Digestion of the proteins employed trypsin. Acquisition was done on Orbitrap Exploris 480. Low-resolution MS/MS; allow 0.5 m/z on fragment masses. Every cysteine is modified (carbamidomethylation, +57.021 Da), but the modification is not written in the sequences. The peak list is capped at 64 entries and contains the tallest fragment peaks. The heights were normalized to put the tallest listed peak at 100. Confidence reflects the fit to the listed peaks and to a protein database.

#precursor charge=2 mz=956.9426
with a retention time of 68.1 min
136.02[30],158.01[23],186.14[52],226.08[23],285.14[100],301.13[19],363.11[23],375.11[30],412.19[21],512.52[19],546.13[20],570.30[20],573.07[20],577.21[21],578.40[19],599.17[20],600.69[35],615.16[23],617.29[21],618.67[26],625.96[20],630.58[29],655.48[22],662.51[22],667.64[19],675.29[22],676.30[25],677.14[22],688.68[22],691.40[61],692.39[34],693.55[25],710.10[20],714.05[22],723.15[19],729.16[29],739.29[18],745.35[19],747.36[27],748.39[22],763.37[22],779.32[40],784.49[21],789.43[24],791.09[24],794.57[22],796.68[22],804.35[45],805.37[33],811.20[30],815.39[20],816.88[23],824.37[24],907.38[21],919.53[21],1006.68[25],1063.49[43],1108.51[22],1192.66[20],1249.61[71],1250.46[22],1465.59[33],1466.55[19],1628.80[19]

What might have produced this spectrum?
NAVYSEGEGSDIGGTLSEK
Confidence: very high, 99%

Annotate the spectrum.
285.14 = b3 | 1249.61 = y13 | 691.40 = y7 | 186.14 = b2 | 804.35 = y8 | 1063.49 = y11 | 692.39 = y7 isotope | 1465.59 = y15 | 136.02 = imm(Y) | 1006.68 = y10 | 363.11 = y3 | 158.01 = a2 | 1250.46 = y13 isotope | 907.38 = b9 | 617.29 = y6-NH3 | 919.53 = y9 | 577.21 = y5 | 1192.66 = y12 | 1628.80 = y16 | 1466.55 = y15 isotope

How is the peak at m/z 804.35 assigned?
At m/z 804.35: y8, corresponding to the last 8 residues (IGGTLSEK), charge 1+.